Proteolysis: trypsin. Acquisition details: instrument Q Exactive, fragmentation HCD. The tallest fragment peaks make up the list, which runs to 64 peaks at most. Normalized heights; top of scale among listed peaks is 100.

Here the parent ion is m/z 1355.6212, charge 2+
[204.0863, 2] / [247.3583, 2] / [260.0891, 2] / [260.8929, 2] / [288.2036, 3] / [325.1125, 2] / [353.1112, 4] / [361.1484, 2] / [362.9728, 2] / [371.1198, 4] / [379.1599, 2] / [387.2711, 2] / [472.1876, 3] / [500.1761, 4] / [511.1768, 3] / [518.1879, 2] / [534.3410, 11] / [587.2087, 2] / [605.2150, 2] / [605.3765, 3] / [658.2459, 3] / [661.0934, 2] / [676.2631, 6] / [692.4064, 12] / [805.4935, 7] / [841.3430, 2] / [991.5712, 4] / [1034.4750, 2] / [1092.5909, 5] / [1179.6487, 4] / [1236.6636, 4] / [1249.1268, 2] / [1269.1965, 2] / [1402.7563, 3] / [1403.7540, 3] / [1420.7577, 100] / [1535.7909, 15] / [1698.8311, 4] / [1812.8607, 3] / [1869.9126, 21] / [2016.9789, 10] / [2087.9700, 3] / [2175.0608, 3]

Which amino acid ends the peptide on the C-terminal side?
Residue: arginine (R).

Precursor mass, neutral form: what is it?
The m/z less the proton mass (1.00728), all multiplied by 2, is 2709.228 Da.

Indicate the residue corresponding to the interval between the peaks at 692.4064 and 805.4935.
gap=113.0871; residue=leucine or isoleucine (L/I); residue mass=113.0841

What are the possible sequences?
EDGSFSAFGNYDPSGSTWLSAFVLR (almost certain)

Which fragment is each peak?
1420.7577: y13, 1869.9126: y17, 1535.7909: y14, 692.4064: y6, 534.3410: y4, 2016.9789: y18, 805.4935: y7, 676.2631: b7-H2O, 371.1198: b4-H2O, 1236.6636: y11, 1698.8311: y15, 991.5712: y8, 1179.6487: y10, 1812.8607: y16, 288.2036: y2, 1403.7540: y13-NH3, 1402.7563: y13-H2O, 605.3765: y5, 2175.0608: y20, 387.2711: y3, 605.2150: b6-H2O, 260.0891: internal-DGS, 841.3430: b8, 518.1879: b5-H2O, 379.1599: internal-GSFS

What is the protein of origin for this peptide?
CD109 antigen (CD109, Q6YHK3), residues 970 to 994.

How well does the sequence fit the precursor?
theoretical_mz=1355.6246; error=-2.5 ppm.